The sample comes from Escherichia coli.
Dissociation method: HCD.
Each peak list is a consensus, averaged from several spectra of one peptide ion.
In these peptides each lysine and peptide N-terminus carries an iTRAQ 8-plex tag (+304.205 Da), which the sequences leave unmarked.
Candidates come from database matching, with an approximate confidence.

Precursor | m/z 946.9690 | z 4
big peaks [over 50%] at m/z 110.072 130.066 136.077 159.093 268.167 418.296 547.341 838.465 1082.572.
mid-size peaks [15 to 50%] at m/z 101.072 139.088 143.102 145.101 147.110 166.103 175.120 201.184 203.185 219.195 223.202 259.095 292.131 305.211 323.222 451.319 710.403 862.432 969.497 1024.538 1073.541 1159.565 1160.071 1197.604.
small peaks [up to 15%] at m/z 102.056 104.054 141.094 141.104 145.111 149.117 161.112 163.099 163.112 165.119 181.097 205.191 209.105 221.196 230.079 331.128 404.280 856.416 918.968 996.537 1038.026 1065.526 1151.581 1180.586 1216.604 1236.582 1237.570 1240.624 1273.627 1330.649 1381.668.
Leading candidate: LEYQWTN[Deamidated]NIGDAHTIGTRPDN[Deamidated]GMLSLGVSYR
Match confidence: 0.70
Also possible: LEYQWTNN[Deamidated]IGDAHTIGTRPDN[Deamidated]GMLSLGVSYR, probability 0.25
Positional isomers that this scan does not fully resolve.
Ion assignments under the best match: imm(Q) at 101.07; imm(E) at 102.06; imm(M) at 104.05; imm(H) at 110.07; imm(Y) at 136.08; imm(W) at 159.09; y1 at 175.12; int(AH) at 209.11; int(N[Deamidated]N) at 230.08; int(YQ) at 292.13; intact tag at 305.21; int(TN[Deamidated]N) at 331.13; b1 at 418.30; b2 at 547.34; b3 at 710.40; b4 at 838.47; y16++ at 862.43; y17++ at 918.97; y18++ at 969.50; a5 at 996.54; b5 at 1024.54; y19++ at 1038.03; y10-NH3 at 1065.53; y20++ at 1073.54; y10 at 1082.57; y22++ at 1159.57; y22++ 13C at 1160.07; y11-NH3 at 1180.59; y11 at 1197.60; b7 at 1240.62; y25++ at 1330.65